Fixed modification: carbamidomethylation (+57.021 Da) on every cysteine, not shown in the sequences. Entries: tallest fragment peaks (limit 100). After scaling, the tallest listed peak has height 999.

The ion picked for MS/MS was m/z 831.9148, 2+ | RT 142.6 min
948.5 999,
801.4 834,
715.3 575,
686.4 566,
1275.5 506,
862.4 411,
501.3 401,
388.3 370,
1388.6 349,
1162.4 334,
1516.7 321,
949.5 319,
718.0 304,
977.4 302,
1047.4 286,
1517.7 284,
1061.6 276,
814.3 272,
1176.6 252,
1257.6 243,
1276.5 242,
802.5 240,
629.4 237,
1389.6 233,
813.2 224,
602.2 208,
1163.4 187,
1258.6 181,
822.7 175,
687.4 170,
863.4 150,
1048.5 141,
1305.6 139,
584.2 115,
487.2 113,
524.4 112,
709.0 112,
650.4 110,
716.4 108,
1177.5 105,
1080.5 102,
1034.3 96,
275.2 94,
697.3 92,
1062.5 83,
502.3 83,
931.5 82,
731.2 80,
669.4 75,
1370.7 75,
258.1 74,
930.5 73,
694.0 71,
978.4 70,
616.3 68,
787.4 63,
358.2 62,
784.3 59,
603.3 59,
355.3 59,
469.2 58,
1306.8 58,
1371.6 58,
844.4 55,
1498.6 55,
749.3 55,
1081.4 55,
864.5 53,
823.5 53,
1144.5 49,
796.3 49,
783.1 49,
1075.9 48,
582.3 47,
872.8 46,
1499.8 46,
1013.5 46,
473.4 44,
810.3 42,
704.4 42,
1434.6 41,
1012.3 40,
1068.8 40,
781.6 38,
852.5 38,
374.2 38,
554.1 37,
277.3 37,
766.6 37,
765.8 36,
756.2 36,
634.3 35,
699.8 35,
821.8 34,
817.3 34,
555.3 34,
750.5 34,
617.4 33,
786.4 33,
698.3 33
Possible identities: {"DIEEDLFDGQILQK": "99%"}
Modified residues: none
Elemental formula: C73H115N17O27
Monoisotopic mass: 1661.8148 Da
Precursor mass error: +0.1 ppm
Share of listed intensity explained: 78%
Bonds covered: 12 of 13
Fragment matches:
- 258.1: y2-NH3
- 275.2: y2
- 358.2: b3
- 388.3: y3
- 469.2: b4-H2O
- 487.2: b4
- 501.3: y4
- 502.3: y4 M+1
- 584.2: b5-H2O
- 602.2: b5
- 603.3: b5 M+1
- 629.4: y5
- 669.4: y6-NH3
- 686.4: y6
- 687.4: y6 M+1
- 697.3: b6-H2O
- 709.0: y12-H2O(2+)
- 715.3: b6
- 716.4: b6 M+1
- 718.0: y12(2+)
- 801.4: y7
- 802.5: y7 M+1
- 844.4: b7-H2O
- 862.4: b7
- 863.4: b7 M+1
- 930.5: y8-H2O
- 931.5: y8-NH3
- 948.5: y8
- 949.5: y8 M+1
- 977.4: b8
- 978.4: b8 M+1
- 1034.3: b9
- 1061.6: y9
- 1062.5: y9 M+1
- 1144.5: b10-H2O
- 1162.4: b10
- 1163.4: b10 M+1
- 1176.6: y10
- 1177.5: y10 M+1
- 1257.6: b11-H2O
- 1258.6: b11-H2O M+1
- 1275.5: b11
- 1276.5: b11 M+1
- 1305.6: y11
- 1306.8: y11 M+1
- 1370.7: b12-H2O
- 1388.6: b12
- 1389.6: b12 M+1
- 1498.6: b13-H2O
- 1516.7: b13
- 1517.7: b13 M+1

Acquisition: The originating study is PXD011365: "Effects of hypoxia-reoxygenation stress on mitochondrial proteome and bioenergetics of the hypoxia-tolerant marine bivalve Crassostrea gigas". The sample is from Magallana gigas. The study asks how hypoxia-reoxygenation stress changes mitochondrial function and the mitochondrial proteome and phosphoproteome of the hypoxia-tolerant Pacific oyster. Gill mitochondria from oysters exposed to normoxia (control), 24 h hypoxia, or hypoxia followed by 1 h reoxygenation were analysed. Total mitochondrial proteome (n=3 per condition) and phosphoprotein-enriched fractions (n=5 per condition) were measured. Conditions of this sample: material: gill mitochondria; extract: phosphoprotein-enriched mitochondrial proteins. Peptides were generated by digestion with trypsin. Fragmentation method: CID. Low-resolution MS/MS; allow 0.5 m/z on fragment masses.